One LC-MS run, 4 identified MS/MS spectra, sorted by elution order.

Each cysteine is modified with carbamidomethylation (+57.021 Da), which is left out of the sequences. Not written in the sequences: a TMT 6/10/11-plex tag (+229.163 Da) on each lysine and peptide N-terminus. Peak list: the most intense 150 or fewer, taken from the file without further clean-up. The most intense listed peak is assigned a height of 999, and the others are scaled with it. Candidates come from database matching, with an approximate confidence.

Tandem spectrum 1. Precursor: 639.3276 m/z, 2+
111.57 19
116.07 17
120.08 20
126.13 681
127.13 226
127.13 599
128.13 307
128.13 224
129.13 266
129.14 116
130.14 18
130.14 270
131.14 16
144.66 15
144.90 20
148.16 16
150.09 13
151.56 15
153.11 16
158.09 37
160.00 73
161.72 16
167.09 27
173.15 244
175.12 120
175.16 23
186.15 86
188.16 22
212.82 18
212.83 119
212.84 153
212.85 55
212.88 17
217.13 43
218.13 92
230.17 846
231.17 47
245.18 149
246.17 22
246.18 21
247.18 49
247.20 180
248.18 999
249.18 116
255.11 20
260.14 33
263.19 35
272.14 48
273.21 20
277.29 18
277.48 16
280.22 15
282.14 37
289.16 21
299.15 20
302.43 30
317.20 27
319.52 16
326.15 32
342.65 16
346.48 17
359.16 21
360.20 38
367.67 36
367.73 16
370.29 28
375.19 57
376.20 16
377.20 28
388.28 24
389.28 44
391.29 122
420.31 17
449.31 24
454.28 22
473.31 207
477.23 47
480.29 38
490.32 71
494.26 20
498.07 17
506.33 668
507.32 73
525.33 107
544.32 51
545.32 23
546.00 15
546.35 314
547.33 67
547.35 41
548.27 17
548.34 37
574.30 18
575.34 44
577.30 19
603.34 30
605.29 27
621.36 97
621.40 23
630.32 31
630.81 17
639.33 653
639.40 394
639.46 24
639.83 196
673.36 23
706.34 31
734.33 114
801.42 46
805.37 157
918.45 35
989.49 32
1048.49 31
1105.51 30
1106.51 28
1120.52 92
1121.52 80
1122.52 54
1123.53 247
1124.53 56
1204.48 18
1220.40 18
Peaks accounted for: 126.13 tag reporter, 127.13 tag reporter, 127.13 tag reporter, 128.13 tag reporter, 128.13 tag reporter, 129.13 tag reporter, 129.14 tag reporter, 130.14 tag reporter, 130.14 tag reporter, 131.14 tag reporter, 158.09 y1-17, 175.12 y1, 230.17 intact tag, 231.17 intact tag M+1, 272.14 y2-17, 289.16 y2, 317.20 b1, 360.20 y3, 477.23 b2, 544.32 y5, 545.32 y5 M+1, 577.30 a3, 605.29 b3, 630.32 prec-18^2, 630.81 prec-17^2, 639.33 prec^2, 639.83 prec^2 M+1, 673.36 y6, 706.34 a4, 734.33 b4, 801.42 y7, 805.37 b5, 918.45 b6, 989.49 b7
Sequences that fit:
1) SCQEALANR [90%]
Backbone bonds with an ion: 8 of 8
Precursor neutral mass: 1276.641 Da

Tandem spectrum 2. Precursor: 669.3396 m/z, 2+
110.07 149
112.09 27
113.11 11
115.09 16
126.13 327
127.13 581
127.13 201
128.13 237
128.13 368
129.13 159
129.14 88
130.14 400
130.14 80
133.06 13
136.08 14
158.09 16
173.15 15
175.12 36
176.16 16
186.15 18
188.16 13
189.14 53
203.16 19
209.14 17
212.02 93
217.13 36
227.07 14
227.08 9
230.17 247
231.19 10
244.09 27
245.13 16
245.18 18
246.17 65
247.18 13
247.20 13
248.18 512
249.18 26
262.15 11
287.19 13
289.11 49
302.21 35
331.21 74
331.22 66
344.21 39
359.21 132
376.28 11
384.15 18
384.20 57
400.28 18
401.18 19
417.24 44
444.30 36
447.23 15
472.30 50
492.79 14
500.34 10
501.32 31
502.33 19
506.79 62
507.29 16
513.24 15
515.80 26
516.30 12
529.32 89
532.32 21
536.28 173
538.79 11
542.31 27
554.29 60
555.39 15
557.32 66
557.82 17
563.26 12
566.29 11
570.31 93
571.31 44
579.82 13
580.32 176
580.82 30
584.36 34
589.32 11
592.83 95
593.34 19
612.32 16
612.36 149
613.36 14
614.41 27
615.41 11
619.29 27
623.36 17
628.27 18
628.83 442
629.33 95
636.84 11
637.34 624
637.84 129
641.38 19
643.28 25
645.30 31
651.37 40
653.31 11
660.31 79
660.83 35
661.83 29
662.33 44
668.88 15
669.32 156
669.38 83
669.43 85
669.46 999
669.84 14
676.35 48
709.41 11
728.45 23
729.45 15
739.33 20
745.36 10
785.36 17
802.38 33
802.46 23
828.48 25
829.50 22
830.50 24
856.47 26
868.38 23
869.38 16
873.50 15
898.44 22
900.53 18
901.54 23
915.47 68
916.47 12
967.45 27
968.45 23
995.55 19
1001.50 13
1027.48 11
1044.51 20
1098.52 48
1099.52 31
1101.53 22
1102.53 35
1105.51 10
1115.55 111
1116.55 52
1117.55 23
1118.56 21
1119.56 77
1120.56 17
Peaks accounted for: 112.09 Imm-R-17, 126.13 tag reporter, 127.13 tag reporter, 127.13 tag reporter, 128.13 tag reporter, 128.13 tag reporter, 129.13 tag reporter, 129.14 tag reporter, 130.14 tag reporter, 130.14 tag reporter, 133.06 y1, 230.17 intact tag, 244.09 y2-18, 331.22 a1, 359.21 b1, 401.18 y3-17, 444.30 a2, 472.30 b2, 501.32 a3, 502.33 a3 M+1, 529.32 b3, 538.79 b7^2, 612.36 b4-64, 613.36 b4-64 M+1, 637.34 prec-64^2, 637.84 prec-64^2 M+1, 645.30 y5-17, 660.83 prec-17^2, 662.33 y5, 676.35 b4, 709.41 b5-64, 745.36 y6-64, 802.38 y7-64, 856.47 b6-64, 915.47 y8-64, 916.47 y8-64 M+1
Sequences that fit:
1) ELGM[+15.9949]PFREN [90%]
Backbone bonds with an ion: 6 of 8
Precursor neutral mass: 1336.665 Da
Likely also present: GITINTAHVEYETGNR/3 at m/z 668.68, with 175.12 y1, 400.28 b2, 447.23 y4, 614.41 b4, 728.45 b5, 739.33 y6, 829.50 b6, 868.38 y7, 900.53 b7, 967.45 y8

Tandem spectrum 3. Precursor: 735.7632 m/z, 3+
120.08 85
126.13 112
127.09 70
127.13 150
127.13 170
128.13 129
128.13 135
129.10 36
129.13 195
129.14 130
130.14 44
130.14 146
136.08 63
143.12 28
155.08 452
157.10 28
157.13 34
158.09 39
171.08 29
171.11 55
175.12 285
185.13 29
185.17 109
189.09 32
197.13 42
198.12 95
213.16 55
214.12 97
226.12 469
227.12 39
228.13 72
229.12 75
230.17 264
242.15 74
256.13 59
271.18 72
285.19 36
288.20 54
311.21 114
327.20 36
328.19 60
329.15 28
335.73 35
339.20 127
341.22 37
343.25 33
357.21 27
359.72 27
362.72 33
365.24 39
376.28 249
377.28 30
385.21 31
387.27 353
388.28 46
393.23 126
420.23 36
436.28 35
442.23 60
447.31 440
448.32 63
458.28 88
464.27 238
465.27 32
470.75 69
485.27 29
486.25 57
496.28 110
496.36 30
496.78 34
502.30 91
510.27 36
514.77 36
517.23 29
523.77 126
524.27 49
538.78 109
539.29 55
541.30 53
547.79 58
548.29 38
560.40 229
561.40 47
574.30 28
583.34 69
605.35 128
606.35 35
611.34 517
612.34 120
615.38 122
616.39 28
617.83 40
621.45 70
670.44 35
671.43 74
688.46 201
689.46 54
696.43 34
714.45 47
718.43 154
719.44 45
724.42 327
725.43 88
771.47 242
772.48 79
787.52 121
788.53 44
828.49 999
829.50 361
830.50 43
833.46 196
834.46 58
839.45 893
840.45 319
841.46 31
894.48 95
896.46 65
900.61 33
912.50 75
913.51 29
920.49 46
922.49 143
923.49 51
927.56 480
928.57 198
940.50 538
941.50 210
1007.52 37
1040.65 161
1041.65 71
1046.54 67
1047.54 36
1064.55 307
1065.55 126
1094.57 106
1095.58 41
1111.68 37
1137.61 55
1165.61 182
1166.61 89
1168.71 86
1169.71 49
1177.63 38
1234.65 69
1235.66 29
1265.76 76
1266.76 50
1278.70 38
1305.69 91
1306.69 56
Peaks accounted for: 120.08 Imm-F, 126.13 tag reporter, 127.09 int. PG-28, 127.13 tag reporter, 127.13 tag reporter, 128.13 tag reporter, 128.13 tag reporter, 129.10 int. VG-28, 129.13 tag reporter, 129.14 tag reporter, 130.14 tag reporter, 130.14 tag reporter, 136.08 Imm-Y, 155.08 int. PG, 157.10 int. VG, 157.13 int. AL-28, 158.09 y1-17, 175.12 y1, 185.13 int. AL, 185.17 int. LV-28, 213.16 int. LV, 214.12 int. VGG, 226.12 int. PGA, 227.12 int. PGA M+1, 229.12 int. ID, 230.17 intact tag, 242.15 int. GAL, 256.13 int. TPG, 271.18 y2-17, 288.20 y2, 327.20 int. LVGG, 328.19 int. VLD, 339.20 int. PGAL, 341.22 int. GALV, 365.24 a1, 385.21 int. GVLD, 387.27 y3, 388.28 y3 M+1, 393.23 b1, 436.28 a2, 464.27 b2, 465.27 b2 M+1, 485.27 y4-17, 502.30 y4, 583.34 a3, 611.34 b3, 612.34 b3 M+1, 615.38 y5, 616.39 y5 M+1, 696.43 a4, 714.45 y6, 724.42 b4, 725.43 b4 M+1, 771.47 y7, 772.48 y7 M+1, 828.49 y8, 829.50 y8 M+1, 830.50 y8 M+2, 839.45 b5, 840.45 b5 M+1, 841.46 b5 M+2, 912.50 a6, 913.51 a6 M+1, 922.49 b6-18, 923.49 b6-18 M+1, 927.56 y9, 928.57 y9 M+1, 940.50 b6, 941.50 b6 M+1, 1040.65 y10, 1041.65 y10 M+1, 1094.57 b8, 1095.58 b8 M+1, 1111.68 y11, 1137.61 a9, 1165.61 b9, 1166.61 b9 M+1, 1168.71 y12, 1169.71 y12 M+1, 1265.76 y13, 1266.76 y13 M+1, 1278.70 b10
Sequences that fit:
1) YAFIDTPGALVGGVLDVLR [90%]
Backbone bonds with an ion: 18 of 18
Precursor neutral mass: 2204.268 Da

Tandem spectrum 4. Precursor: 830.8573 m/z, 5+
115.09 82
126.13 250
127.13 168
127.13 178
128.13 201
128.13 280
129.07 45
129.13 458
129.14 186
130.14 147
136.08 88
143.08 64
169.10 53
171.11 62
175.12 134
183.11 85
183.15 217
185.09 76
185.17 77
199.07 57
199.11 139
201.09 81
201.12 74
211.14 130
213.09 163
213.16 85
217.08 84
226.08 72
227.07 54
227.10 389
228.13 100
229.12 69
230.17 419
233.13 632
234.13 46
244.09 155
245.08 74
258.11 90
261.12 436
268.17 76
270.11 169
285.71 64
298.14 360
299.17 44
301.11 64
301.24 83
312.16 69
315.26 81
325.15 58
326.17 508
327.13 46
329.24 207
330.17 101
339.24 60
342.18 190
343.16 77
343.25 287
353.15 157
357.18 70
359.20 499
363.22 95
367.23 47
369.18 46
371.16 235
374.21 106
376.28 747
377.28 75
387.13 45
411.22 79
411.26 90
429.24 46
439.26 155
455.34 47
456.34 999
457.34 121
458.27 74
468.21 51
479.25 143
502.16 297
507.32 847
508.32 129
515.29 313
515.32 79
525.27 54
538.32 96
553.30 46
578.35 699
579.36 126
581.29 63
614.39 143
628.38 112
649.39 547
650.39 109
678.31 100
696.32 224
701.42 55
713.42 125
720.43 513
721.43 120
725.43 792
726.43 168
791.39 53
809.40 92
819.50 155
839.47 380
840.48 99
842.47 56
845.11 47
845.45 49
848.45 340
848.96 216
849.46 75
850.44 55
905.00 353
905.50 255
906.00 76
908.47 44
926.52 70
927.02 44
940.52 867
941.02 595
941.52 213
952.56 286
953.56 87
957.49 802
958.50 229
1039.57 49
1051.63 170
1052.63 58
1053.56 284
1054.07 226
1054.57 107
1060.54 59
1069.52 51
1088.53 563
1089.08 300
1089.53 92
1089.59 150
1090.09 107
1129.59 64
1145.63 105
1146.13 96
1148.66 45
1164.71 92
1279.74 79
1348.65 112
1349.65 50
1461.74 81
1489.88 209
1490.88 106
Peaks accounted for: 126.13 tag reporter, 127.13 tag reporter, 127.13 tag reporter, 128.13 tag reporter, 128.13 tag reporter, 129.13 tag reporter, 129.14 tag reporter, 130.14 tag reporter, 230.17 intact tag, 258.11 int. EGA, 298.14 int. APE, 299.17 int. ALN, 301.11 int. NEG, 301.24 a1, 312.16 int. LSE-18, 329.24 b1, 330.17 int. LSE, 357.18 int. LNE, 369.18 int. APEA, 376.28 y1, 377.28 y1 M+1, 411.22 int. EIAP, 429.24 int. EVLS, 507.32 y2, 508.32 y2 M+1, 515.32 b2, 525.27 int. PEALN, 578.35 y3, 579.36 y3 M+1, 614.39 b3, 649.39 y4, 650.39 y4 M+1, 701.42 b4, 720.43 y5, 721.43 y5 M+1, 819.50 y6, 848.45 b13^2, 848.96 b13^2 M+1, 849.46 b13^2 M+2, 905.00 b14^2, 905.50 b14^2 M+1, 906.00 b14^2 M+2, 940.52 b15^2, 941.02 b15^2 M+1, 941.52 b15^2 M+2, 1053.56 b17^2, 1054.07 b17^2 M+1, 1054.57 b17^2 M+2, 1089.08 b18^2, 1089.59 b18^2 M+1, 1090.09 b18^2 M+2, 1129.59 b8, 1145.63 b19^2, 1146.13 b19^2 M+1, 1148.66 y9
Sequences that fit:
1) VWVSGNQEPLRAEIAPEALNEGAEVLSELVAAAMK [99%]
Backbone bonds with an ion: 18 of 34
Precursor neutral mass: 4149.250 Da
Likely also present: ILPCEDMPYLPDGTPLDIVLNPLGVPSR/4 at m/z 830.95, with 175.12 y1, 359.20 y3, 456.34 b2, 458.27 y4, 515.29 y5, 628.38 y6, 713.42 b4, 725.43 y7, 839.47 y8, 842.47 b5, 952.56 y9, 957.49 b6, 1051.63 y10, 1088.53 b7, 1164.71 y11, 1279.74 y12, 1348.65 b9, 1461.74 b10, 1489.88 y14

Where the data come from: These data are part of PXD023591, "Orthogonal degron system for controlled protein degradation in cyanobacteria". In terms of species, the sample is from Synechococcus elongatus PCC 7942 = FACHB-805. Sample details: strain: PCC 7942; method: TMT labelling, nanoLC-MS/MS Q Exactive HF-X, HCD DDA; mixed conditions: uninduced, 2 h induced, 4 h induced degron system (3 replicates each). Peptides were produced with trypsin as the protease.